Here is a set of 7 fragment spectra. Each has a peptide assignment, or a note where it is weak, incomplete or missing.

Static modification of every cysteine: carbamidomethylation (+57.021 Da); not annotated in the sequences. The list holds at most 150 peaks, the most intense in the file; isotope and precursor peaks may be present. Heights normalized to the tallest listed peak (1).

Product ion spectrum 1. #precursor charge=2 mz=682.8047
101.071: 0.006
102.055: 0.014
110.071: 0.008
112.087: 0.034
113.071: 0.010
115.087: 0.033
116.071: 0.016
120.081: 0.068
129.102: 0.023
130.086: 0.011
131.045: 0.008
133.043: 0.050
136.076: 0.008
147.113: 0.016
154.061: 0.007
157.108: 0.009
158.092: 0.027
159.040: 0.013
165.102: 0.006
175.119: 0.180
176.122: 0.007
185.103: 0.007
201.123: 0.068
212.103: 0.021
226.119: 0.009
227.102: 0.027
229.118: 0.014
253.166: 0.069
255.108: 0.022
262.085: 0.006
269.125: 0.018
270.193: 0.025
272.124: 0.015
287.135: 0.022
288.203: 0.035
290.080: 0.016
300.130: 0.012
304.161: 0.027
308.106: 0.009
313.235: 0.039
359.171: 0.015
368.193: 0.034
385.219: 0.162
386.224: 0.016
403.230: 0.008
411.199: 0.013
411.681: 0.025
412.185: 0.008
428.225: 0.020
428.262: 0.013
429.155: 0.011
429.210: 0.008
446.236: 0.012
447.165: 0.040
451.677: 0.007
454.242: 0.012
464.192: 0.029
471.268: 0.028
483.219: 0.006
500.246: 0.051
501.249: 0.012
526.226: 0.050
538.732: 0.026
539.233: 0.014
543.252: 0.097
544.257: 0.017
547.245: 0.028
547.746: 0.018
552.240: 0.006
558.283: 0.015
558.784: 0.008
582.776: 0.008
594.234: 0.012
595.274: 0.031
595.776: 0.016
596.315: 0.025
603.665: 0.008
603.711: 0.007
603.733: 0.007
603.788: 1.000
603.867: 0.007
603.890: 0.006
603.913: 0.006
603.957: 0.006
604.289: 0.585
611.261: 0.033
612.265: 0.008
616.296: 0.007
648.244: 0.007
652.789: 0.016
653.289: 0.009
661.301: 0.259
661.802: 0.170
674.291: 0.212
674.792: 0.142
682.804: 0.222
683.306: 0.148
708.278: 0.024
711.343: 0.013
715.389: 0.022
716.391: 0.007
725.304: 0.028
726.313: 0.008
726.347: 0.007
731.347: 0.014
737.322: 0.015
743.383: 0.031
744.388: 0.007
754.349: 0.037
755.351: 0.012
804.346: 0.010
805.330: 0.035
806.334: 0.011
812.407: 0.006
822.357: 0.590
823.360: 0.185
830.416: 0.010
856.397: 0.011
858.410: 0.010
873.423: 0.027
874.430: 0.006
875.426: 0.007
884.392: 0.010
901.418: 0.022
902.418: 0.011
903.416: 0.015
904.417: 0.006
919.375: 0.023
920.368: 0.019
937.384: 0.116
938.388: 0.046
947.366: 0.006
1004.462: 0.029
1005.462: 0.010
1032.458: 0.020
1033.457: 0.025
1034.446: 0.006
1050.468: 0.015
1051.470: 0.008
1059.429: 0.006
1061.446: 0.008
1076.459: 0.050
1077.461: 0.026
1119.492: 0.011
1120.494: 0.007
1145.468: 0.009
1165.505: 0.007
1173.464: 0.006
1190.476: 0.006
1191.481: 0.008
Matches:
  [Carbamyl]-DIRDPNFCER (prob. 0.99)
From protein: Laminin subunit beta-1 (LAMB1, P07942)
Location: 388-397
Residues the ladder does not order: none
Assigned peaks:
175.119 → y1
304.161 → y2
464.192 → y3
611.261 → y4
725.304 → y5
822.357 → y6
411.681 → y6 2+
937.384 → y7
547.245 → y8 2+
603.788 → y9 2+
159.040 → b1
272.124 → b2
428.225 → b3
543.252 → b4
754.349 → b6
901.418 → b7
1061.446 → b8
157.108 → y1-H2O
158.092 → y1-NH3
287.135 → y2-NH3
447.165 → y3-NH3
594.234 → y4-NH3
708.278 → y5-NH3
804.346 → y6-H2O
805.330 → y6-NH3
919.375 → y7-H2O
1076.459 → y8-NH3
538.732 → y8-NH3 2+
595.274 → y9-NH3 2+
411.199 → b3-NH3
526.226 → b4-NH3
737.322 → b6-NH3
884.392 → b7-NH3
1173.464 → b9-NH3
131.045 → a1
873.423 → a7
1033.457 → a8
674.291 → precursor-NH3 2+
682.804 → precursor 2+
212.103 → int. PN
262.085 → int. CE-CO
270.193 → int. IR
290.080 → int. CE
308.106 → int. FC
359.171 → int. PNF
385.219 → int. IRD
648.244 → int. PNFCE
102.055 → E immonium
112.087 → R-NH3 immonium
120.081 → F immonium
133.043 → C(cam) immonium
176.122 → y1 M+1
386.224 → int. IRD M+1
412.185 → y6 2+ M+1
539.233 → y8-NH3 2+ M+1
544.257 → b4 M+1
547.746 → y8 2+ M+1
595.776 → y9-NH3 2+ M+1
612.265 → y4 M+1
674.792 → precursor-NH3 2+ M+1
683.306 → precursor 2+ M+1
726.313 → y5 M+1
755.351 → b6 M+1
806.334 → y6-NH3 M+1
823.360 → y6 M+1
874.430 → a7 M+1
875.426 → a7 M+2
902.418 → b7 M+1
938.388 → y7 M+1
1077.461 → y8-NH3 M+1

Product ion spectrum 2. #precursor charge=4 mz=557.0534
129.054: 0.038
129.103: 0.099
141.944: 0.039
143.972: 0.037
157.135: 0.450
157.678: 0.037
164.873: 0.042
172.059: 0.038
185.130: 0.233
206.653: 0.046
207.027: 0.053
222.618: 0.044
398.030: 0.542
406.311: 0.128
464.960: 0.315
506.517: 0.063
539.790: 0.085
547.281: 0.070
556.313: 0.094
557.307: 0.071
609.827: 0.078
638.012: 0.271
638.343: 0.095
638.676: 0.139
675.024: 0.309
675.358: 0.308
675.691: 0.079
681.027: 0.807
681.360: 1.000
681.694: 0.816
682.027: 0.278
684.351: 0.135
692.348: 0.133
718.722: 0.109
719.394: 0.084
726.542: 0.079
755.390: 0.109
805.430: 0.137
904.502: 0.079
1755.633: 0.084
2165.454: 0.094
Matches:
  ALEETVRHQEKVIEKMER (prob. 0.90)
From protein: Coiled-coil domain-containing protein 33 (CCDC33, Q8N5R6)
Location: 752-769
Residues the ladder does not order: E4-K11, E14-R18
Assigned peaks:
692.348 → y5
805.430 → y6
904.502 → y7
638.012 → y15 3+
681.027 → y16 3+
718.722 → y17 3+
185.130 → b2
157.135 → a2
638.343 → y15 3+ M+1
638.676 → y15 3+ M+2
681.360 → y16 3+ M+1
681.694 → y16 3+ M+2
682.027 → y16 3+ M+3

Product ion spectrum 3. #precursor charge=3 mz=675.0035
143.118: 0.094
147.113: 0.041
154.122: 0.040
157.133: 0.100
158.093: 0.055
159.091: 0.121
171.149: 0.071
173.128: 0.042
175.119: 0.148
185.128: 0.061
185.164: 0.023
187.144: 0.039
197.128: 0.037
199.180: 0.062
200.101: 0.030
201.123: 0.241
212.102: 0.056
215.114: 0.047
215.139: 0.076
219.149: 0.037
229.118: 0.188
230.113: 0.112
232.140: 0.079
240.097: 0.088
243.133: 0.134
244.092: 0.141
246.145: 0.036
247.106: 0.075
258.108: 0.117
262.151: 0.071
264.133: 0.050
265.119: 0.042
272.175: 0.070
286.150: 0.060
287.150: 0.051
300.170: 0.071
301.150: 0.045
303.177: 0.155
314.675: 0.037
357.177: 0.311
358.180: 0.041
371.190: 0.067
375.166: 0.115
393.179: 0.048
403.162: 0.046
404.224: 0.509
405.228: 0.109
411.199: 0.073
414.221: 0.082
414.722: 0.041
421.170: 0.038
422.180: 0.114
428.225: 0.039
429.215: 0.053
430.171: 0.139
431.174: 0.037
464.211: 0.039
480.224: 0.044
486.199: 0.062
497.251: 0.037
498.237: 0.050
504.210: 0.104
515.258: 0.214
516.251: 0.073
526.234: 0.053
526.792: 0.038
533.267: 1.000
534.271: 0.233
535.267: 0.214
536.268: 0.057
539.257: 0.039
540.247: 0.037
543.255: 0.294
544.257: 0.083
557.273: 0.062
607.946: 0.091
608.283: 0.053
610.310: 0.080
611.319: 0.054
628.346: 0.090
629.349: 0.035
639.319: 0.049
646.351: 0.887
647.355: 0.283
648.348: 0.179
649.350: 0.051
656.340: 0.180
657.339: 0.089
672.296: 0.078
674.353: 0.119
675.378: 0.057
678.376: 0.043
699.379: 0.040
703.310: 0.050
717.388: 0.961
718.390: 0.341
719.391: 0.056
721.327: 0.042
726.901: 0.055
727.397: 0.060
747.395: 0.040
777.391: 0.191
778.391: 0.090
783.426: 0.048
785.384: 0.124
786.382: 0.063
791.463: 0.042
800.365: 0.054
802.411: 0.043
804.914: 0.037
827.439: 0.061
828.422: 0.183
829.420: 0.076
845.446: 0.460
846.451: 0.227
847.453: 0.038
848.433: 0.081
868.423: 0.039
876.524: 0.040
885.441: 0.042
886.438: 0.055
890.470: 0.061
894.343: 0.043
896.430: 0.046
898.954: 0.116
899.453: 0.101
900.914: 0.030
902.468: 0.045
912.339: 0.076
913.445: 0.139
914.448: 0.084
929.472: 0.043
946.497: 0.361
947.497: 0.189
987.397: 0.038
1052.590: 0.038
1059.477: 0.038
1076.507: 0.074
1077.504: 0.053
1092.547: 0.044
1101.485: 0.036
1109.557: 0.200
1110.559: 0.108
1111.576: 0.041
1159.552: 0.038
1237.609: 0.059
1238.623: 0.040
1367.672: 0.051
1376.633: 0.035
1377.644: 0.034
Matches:
  IDQWLEQYTQAIETAGR picked at isotope +1 (prob. 0.90)
From protein: Lymphocyte-specific protein 1 (LSP1, P33241)
Location: 227-243
Residues the ladder does not order: I1-D2
Assigned peaks:
175.119 → y1
232.140 → y2
303.177 → y3
404.224 → y4
533.267 → y5
646.351 → y6
717.388 → y7
845.446 → y8
946.497 → y9
1109.557 → y10
1237.609 → y11
229.118 → b2
357.177 → b3
543.255 → b4
656.340 → b5
785.384 → b6
913.445 → b7
1076.507 → b8
158.093 → y1-NH3
215.114 → y2-NH3
286.150 → y3-NH3
515.258 → y5-H2O
628.346 → y6-H2O
314.675 → y6-H2O 2+
699.379 → y7-H2O
827.439 → y8-H2O
828.422 → y8-NH3
414.221 → y8-H2O 2+
929.472 → y9-NH3
610.310 → y11-H2O 2+
526.234 → b4-NH3
639.319 → b5-NH3
1059.477 → b8-NH3
201.123 → a2
885.441 → a7
157.133 → int. AI-CO
185.128 → int. AI
200.101 → int. QA
212.102 → int. TQ-H2O
215.139 → int. LE-CO
230.113 → int. TQ
240.097 → int. EQ-H2O
243.133 → int. LE
244.092 → int. DQ
247.106 → int. YT-H2O
258.108 → int. EQ
265.119 → int. YT
272.175 → int. WL-CO
300.170 → int. WL
301.150 → int. TQA
371.190 → int. LEQ
375.166 → int. QYT-H2O
393.179 → int. QYT
403.162 → int. EQY-H2O
411.199 → int. WLE-H2O
421.170 → int. EQY
429.215 → int. WLE
430.171 → int. DQW
464.211 → int. YTQA
557.273 → int. QWLE
159.091 → W immonium
358.180 → b3 M+1
405.228 → y4 M+1
414.722 → y8-H2O 2+ M+1
431.174 → int. DQW M+1
534.271 → y5 M+1
544.257 → b4 M+1
629.349 → y6-H2O M+1
647.355 → y6 M+1
657.339 → b5 M+1
718.390 → y7 M+1
719.391 → y7 M+2
786.382 → b6 M+1
829.420 → y8-NH3 M+1
846.451 → y8 M+1
847.453 → y8 M+2
886.438 → a7 M+1
914.448 → b7 M+1
947.497 → y9 M+1
1077.504 → b8 M+1
1110.559 → y10 M+1
1238.623 → y11 M+1

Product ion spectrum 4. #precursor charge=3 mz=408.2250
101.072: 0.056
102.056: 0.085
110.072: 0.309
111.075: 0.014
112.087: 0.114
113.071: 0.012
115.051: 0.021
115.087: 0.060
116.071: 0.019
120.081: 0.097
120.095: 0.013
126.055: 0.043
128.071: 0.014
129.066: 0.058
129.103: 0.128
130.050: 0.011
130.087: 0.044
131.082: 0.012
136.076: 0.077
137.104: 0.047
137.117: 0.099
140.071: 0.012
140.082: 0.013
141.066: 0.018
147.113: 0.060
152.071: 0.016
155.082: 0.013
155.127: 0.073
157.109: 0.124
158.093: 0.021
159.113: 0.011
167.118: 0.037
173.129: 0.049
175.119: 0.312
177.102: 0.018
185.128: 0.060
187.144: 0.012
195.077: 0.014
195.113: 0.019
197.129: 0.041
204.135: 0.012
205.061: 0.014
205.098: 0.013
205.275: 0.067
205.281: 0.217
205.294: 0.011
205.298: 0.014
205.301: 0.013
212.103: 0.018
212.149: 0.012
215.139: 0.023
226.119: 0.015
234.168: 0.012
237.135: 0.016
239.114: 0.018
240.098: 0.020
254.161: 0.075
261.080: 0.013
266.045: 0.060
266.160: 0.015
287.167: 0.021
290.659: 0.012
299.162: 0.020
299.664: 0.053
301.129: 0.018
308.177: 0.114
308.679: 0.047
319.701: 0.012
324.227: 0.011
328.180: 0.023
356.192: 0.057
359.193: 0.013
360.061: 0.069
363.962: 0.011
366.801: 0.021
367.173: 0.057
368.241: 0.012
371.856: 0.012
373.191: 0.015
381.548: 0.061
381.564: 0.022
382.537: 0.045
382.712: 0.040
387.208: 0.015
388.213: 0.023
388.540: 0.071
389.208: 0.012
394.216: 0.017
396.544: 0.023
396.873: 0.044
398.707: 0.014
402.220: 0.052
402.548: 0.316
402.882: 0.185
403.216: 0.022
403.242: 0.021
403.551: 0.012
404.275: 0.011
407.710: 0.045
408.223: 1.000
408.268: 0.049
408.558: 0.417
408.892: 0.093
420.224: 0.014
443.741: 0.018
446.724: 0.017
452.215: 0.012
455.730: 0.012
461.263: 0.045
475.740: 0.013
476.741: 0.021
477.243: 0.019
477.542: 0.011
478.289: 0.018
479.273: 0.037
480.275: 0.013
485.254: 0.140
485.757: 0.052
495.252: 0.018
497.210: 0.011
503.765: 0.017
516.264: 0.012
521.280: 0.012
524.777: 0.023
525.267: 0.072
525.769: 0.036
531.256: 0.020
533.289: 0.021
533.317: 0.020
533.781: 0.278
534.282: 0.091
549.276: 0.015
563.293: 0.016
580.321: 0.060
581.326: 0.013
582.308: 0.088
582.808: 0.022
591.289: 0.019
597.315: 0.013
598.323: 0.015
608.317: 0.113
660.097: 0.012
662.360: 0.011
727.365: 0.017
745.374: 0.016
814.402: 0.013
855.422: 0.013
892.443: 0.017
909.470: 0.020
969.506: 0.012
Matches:
  RPPQEHFRR (prob. 0.99)
From protein: RNA-binding protein 12B (RBM12B, Q8IXT5)
Residues the ladder does not order: P3-Q4
Assigned peaks:
175.119 → y1
478.289 → y3
308.177 → y4 2+
969.506 → y7
485.254 → y7 2+
533.781 → y8 2+
356.192 → y8 3+
254.161 → b2
479.273 → b4
608.317 → b5
745.374 → b6
373.191 → b6 2+
892.443 → b7
446.724 → b7 2+
524.777 → b8 2+
157.109 → y1-H2O
158.093 → y1-NH3
598.323 → y4-NH3
299.664 → y4-NH3 2+
855.422 → y6-NH3
476.741 → y7-NH3 2+
525.267 → y8-NH3 2+
237.135 → b2-NH3
461.263 → b4-H2O
591.289 → b5-NH3
727.365 → b6-H2O
516.264 → b8-NH3 2+
580.321 → a5
402.220 → precursor-H2O 3+
402.548 → precursor-NH3 3+
408.223 → precursor 3+
167.118 → int. PP-CO
195.113 → int. PP
226.119 → int. PQ
452.215 → int. PPQE
101.072 → Q immonium
102.056 → E immonium
110.072 → H immonium
112.087 → R-NH3 immonium
120.081 → F immonium
111.075 → H immonium M+1
308.679 → y4 2+ M+1
402.882 → precursor-NH3 3+ M+1
403.216 → precursor-NH3 3+ M+2
403.551 → precursor-NH3 3+ M+3
408.558 → precursor 3+ M+1
408.892 → precursor 3+ M+2
477.243 → y7-NH3 2+ M+1
480.275 → b4 M+1
485.757 → y7 2+ M+1
525.769 → y8-NH3 2+ M+1
534.282 → y8 2+ M+1
581.326 → a5 M+1

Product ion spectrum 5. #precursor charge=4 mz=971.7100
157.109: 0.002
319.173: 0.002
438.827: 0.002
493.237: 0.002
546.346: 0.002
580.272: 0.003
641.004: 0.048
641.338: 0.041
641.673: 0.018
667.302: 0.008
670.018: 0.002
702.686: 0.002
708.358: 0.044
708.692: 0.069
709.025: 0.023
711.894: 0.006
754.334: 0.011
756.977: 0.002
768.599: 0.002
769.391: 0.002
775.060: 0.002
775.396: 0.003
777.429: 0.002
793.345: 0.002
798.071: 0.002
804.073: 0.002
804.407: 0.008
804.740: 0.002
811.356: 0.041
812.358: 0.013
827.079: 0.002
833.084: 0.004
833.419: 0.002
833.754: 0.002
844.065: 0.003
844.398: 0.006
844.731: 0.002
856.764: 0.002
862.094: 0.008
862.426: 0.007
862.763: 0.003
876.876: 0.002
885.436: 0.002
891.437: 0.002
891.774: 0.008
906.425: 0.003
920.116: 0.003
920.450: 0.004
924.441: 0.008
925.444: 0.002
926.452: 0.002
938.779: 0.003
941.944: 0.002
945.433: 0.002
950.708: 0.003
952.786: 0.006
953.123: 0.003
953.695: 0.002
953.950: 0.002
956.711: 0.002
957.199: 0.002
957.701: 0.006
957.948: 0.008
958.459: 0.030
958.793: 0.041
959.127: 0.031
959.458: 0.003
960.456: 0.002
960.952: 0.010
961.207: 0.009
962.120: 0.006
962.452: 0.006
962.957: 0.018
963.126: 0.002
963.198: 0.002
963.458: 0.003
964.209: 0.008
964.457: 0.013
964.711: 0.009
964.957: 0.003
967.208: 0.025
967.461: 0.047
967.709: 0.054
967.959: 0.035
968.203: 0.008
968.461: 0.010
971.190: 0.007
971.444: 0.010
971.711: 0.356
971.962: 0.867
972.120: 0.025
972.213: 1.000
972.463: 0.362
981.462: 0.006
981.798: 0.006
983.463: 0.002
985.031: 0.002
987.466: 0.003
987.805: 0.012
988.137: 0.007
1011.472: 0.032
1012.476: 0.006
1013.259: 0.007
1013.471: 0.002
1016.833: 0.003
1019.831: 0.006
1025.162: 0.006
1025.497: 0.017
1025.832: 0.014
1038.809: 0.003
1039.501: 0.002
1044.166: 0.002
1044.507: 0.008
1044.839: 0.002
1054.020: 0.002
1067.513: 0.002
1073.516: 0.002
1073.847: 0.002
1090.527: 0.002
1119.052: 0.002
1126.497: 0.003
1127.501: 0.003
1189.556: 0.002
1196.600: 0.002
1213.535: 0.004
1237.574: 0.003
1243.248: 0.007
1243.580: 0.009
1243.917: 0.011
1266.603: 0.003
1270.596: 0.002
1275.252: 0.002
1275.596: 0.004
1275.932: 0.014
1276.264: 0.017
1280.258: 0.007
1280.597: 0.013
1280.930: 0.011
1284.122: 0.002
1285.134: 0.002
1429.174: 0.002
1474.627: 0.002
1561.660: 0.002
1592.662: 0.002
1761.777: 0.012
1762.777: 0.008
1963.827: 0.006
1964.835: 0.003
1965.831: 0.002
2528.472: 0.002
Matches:
  [Acetyl]-RPLRGGWAPTSWGRGQDSDSISSSSSDSLGSSSSSGSR (prob. 0.90)
From protein: Zinc finger SWIM domain-containing protein 8 (ZSWIM8, A7E2V4)
Location: 1162-1199
Residues the ladder does not order: R1-D17, S18-D19, S20-I21, G36-R38
Assigned peaks:
319.173 → y3
493.237 → y5
580.272 → y6
667.302 → y7
754.334 → y8
811.356 → y9
924.441 → y10
1011.472 → y11
1126.497 → y12
1213.535 → y13
1474.627 → y16
1561.660 → y17
1761.777 → y19
1963.827 → y21
641.004 → b17 3+
708.358 → b19 3+
775.060 → b21 3+
804.073 → b22 3+
833.084 → b23 3+
862.094 → b24 3+
920.116 → b26 3+
958.459 → b27 3+
987.466 → b28 3+
1025.162 → b29 3+
1044.166 → b30 3+
157.109 → y1-H2O
793.345 → y9-H2O
906.425 → y10-H2O
1196.600 → b22-H2O 2+
1284.122 → b24-NH3 2+
967.208 → precursor-H2O 4+
967.461 → precursor-NH3 4+
971.711 → precursor 4+
641.338 → b17 3+ M+1
641.673 → b17 3+ M+2
708.692 → b19 3+ M+1
709.025 → b19 3+ M+2
775.396 → b21 3+ M+1
812.358 → y9 M+1
833.419 → b23 3+ M+1
833.754 → b23 3+ M+2
862.426 → b24 3+ M+1
862.763 → b24 3+ M+2
920.450 → b26 3+ M+1
925.444 → y10 M+1
926.452 → y10 M+2
958.793 → b27 3+ M+1
959.127 → b27 3+ M+2
959.458 → b27 3+ M+3
967.709 → precursor-NH3 4+ M+1
967.959 → precursor-NH3 4+ M+2
968.203 → precursor-NH3 4+ M+3
971.962 → precursor 4+ M+1
972.213 → precursor 4+ M+2
972.463 → precursor 4+ M+3
1012.476 → y11 M+1
1013.471 → y11 M+2
1025.497 → b29 3+ M+1
1025.832 → b29 3+ M+2
1044.507 → b30 3+ M+1
1044.839 → b30 3+ M+2
1127.501 → y12 M+1
1762.777 → y19 M+1
1964.835 → y21 M+1
1965.831 → y21 M+2

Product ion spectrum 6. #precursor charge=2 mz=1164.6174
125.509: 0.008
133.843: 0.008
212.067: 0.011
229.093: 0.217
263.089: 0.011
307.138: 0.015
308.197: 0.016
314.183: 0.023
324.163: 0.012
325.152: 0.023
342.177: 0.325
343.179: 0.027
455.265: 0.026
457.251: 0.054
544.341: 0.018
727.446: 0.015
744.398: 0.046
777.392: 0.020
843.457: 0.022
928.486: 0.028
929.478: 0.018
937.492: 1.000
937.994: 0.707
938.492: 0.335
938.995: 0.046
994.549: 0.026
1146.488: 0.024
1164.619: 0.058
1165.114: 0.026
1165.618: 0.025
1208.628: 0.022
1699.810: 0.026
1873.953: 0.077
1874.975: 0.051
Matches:
  NNLLPPIGTAEVEHVSTVGPQR (prob. 0.90)
From protein: Primary cilium assembly protein FAM149B1 (FAM149B1, Q96BN6)
Location: 469-490
Residues the ladder does not order: P5-E11, V12-H14, S16-V18, G19-R22
Assigned peaks:
457.251 → y4
744.398 → y7
843.457 → y8
1208.628 → y11
1873.953 → y18
937.492 → y18 2+
229.093 → b2
342.177 → b3
455.265 → b4
928.486 → y18-H2O 2+
212.067 → b2-NH3
324.163 → b3-H2O
325.152 → b3-NH3
314.183 → a3
1164.619 → precursor 2+
308.197 → int. LPP
343.179 → b3 M+1
937.994 → y18 2+ M+1
938.492 → y18 2+ M+2
938.995 → y18 2+ M+3
1165.114 → precursor 2+ M+1
1165.618 → precursor 2+ M+2

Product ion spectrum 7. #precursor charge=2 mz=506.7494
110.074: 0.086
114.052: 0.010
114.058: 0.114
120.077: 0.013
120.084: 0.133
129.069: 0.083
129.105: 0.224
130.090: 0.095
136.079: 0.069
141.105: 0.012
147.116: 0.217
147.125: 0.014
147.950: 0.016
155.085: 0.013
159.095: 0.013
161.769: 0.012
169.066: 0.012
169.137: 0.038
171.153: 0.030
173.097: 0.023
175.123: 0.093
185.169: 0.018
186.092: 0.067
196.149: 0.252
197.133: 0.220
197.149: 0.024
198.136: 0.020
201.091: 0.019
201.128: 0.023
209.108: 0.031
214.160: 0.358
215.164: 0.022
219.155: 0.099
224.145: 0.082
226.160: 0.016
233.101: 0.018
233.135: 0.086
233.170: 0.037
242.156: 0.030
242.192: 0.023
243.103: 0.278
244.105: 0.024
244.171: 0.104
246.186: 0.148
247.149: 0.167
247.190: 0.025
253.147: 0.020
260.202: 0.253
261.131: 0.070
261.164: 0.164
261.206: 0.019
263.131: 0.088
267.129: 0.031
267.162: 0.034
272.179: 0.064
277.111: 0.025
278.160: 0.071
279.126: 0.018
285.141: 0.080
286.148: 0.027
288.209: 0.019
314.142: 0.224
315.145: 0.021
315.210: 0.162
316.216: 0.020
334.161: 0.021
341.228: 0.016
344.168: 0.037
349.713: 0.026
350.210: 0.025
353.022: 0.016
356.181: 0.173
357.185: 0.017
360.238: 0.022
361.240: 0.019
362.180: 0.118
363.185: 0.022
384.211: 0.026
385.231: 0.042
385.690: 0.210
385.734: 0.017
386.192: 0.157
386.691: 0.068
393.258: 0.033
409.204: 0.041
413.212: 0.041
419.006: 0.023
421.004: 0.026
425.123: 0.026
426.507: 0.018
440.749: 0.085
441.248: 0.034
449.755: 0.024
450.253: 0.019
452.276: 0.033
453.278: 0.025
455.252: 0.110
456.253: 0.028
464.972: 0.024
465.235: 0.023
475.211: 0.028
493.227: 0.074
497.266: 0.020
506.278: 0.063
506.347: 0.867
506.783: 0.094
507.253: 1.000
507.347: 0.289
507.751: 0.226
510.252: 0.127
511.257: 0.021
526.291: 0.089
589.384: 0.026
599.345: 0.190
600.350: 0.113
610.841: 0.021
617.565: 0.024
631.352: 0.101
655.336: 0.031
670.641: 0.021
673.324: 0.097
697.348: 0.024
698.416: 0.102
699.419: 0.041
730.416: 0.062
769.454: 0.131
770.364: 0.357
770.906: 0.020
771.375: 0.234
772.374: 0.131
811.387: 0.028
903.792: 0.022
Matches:
  Q[Deamidated]IPYTMMK (prob. 0.55)
  QIPYTMMK picked at isotope +1 (prob. 0.05)
  other (prob. 0.40)
Assigned peaks, taking the likeliest candidate:
770.364 → y6
385.690 → y6 2+
261.131 → y2-NH3
386.192 → y6 2+ M+1
386.691 → y6 2+ M+2

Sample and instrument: The sample originates from Homo sapiens. The proteins underwent trypsin digestion. Fragmentation technique: HCD.